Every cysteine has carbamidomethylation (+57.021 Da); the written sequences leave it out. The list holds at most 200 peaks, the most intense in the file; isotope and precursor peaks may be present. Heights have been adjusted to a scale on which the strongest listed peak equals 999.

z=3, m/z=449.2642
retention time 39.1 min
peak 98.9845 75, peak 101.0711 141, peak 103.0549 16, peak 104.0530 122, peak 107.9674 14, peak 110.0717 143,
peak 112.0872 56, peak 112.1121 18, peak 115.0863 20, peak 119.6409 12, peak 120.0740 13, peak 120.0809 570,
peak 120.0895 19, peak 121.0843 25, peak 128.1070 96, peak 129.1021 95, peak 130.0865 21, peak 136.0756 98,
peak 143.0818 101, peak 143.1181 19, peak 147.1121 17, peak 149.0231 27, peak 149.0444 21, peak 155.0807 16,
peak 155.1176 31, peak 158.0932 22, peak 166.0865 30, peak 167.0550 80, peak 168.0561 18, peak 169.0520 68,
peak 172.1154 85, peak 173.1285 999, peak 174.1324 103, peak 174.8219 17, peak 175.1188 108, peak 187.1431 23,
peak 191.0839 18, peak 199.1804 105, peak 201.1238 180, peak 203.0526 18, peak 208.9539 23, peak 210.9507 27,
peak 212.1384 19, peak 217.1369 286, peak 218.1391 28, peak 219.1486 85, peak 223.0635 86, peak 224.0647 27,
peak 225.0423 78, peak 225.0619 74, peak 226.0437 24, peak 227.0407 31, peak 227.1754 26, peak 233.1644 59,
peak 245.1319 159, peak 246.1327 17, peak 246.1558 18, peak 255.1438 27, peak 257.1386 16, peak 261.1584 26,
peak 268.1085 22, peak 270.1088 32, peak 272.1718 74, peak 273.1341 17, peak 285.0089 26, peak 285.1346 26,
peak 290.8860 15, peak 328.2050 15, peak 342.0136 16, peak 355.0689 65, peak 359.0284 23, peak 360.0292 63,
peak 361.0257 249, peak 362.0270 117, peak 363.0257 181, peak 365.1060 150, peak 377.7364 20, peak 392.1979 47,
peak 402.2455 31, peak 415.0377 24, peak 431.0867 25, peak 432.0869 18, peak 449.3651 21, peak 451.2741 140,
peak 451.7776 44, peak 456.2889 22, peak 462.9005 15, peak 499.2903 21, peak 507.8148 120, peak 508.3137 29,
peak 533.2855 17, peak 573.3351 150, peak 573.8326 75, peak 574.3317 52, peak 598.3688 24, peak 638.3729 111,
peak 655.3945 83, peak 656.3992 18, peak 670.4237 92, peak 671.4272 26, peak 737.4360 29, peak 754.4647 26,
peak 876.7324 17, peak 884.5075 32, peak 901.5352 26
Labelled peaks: y1+ (175.12), y2+ (272.17), y5+ (598.37), y6+ (655.39), y6++ (328.21), y7+ (754.46), y7++ (377.74), y8+ (901.54), y8++ (451.27), y9++ (507.81), y10++ (573.34), b2+ (201.12), y1-NH3+ (158.09), y2-NH3+ (255.14), y6-NH3+ (638.37), y7-NH3+ (737.44), y8-NH3+ (884.51), a2+ (173.13), int ML-CO (217.14), int LF-CO (233.16), int ML (245.13), int LF (261.16), int MLF (392.20), imm. M (104.05), imm. R-NH3 (112.09), imm. F (120.08), imm. F 13C (121.08), a2+ 13C (174.13), int ML-CO 13C (218.14), int ML 13C (246.13), y8++ 13C (451.78), y9++ 13C (508.31), y10++ 13C (573.83), y10++ 13C2 (574.33), y6+ 13C (656.40)
Suggested sequence: TVMLFVGGLRPR
Posterior probability: 99%
Other possibilities: none
Intensity explained: 54%
Backbone bonds with an ion: 8 of 11
Protein match: Nitrogenase protein alpha chain (nifD, A0A3G8M9R6)
Location: 358-369
Measured neutral mass: 1344.771 Da
Residues whose order the peaks leave open: T1-V2, G8-R10

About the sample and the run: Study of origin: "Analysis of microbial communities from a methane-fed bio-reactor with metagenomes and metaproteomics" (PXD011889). Sample conditions: organism: bioreactor microbial community (Methylocystis, Pseudoxanthomonas, Meiothermus); treatment: methane with selenate as electron acceptor. Peptides were generated by digestion with trypsin. Instrument = Q Exactive Plus; fragmentation = HCD.